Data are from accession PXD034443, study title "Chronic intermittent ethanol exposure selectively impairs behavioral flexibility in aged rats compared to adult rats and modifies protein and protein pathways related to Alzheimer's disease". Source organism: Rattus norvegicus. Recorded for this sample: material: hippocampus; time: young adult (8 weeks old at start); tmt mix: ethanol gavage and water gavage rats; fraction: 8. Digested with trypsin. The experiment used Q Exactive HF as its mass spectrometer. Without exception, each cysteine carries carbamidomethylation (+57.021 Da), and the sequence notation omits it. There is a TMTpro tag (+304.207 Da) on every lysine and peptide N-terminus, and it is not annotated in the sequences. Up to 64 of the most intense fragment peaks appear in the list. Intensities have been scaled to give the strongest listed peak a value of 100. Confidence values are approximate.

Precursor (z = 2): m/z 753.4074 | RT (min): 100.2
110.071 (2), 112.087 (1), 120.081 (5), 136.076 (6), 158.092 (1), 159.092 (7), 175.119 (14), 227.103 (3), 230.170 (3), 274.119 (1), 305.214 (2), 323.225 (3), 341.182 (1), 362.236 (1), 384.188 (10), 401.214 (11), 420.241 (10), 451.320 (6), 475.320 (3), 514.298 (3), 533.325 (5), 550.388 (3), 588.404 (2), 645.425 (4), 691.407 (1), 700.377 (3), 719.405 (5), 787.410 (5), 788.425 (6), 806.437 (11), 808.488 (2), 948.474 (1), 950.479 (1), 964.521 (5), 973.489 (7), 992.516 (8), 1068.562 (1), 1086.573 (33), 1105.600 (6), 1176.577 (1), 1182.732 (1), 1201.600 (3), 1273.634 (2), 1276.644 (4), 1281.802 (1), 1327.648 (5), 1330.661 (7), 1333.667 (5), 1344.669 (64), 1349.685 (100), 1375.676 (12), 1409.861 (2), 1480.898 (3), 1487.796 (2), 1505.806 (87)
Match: DIWSWIPER - 99%
Share of listed intensity explained: 48%
Cleavages seen: 7 of 8
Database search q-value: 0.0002
Measured neutral mass: 1504.800 Da
Order not shown by the fragments: P7-E8
Fragment ions: 112.087 -> immonium R-NH3, 158.092 -> y1-NH3, 159.092 -> immonium W, 175.119 -> y1, 305.214 -> whole tag, 384.188 -> y3-NH3, 401.214 -> y3, 420.241 -> b1, 514.298 -> y4, 533.325 -> b2, 691.407 -> a3, 700.377 -> y5, 719.405 -> b3, 787.410 -> y6, 788.425 -> b4-H2O, 806.437 -> b4, 964.521 -> a5, 973.489 -> y7, 992.516 -> b5, 1068.562 -> y8-H2O, 1086.573 -> y8, 1105.600 -> b6, 1505.806 -> parent